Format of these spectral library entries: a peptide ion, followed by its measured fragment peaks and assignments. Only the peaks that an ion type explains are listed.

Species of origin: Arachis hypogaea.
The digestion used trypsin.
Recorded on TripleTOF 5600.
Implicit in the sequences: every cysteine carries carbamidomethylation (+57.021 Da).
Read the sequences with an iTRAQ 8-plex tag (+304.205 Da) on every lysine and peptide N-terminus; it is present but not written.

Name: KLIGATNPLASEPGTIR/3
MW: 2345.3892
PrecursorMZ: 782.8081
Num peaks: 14
175.122 64 y1
369.213 22 internal PLAS
425.804 42 b2 2+
482.342 18 b3 2+
510.848 22 b4 2+
526.298 45 y5-NH3
543.321 100 y5
546.373 33 b5 2+
672.361 24 y6
737.522 61 b1
759.403 45 y7
830.426 58 y8
943.511 53 y9
1040.585 45 y10
Confidence: very strong

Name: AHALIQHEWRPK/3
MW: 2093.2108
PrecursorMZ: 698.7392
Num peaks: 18
110.073 51 imm H
257.163 17 b2 2+
305.214 17 whole tag
376.250 100 b1
451.321 13 y1
485.304 16 a2
513.318 20 b2
548.370 40 y2
556.351 15 a3
584.351 42 b3
642.853 10 y7 2+
704.471 15 y3
890.549 17 y4
938.555 12 b6
1019.601 11 y5
1510.875 12 y9
1546.836 10 b10
1718.969 24 y11
Confidence: very strong

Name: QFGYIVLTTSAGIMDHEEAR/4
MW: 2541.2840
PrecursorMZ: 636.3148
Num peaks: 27
110.074 15 imm H
136.077 65 imm Y
158.092 7 y1-NH3
175.120 18 y1
185.165 16 internal IV-CO
187.144 7 internal LT-CO
213.161 11 internal IV
215.139 8 internal LT
246.158 31 y2
253.092 8 internal DH
267.111 8 internal HE
305.213 6 whole tag
382.138 7 internal DHE
405.277 7 a1
433.271 94 b1
504.234 7 y4
580.335 22 b2
609.365 7 a3
641.299 74 y5
756.328 21 y6
800.417 100 b4
887.359 48 y7
913.514 21 b5
1000.449 11 y8
1057.457 20 y9
1128.531 13 y10
1316.591 9 y12
Confidence: very strong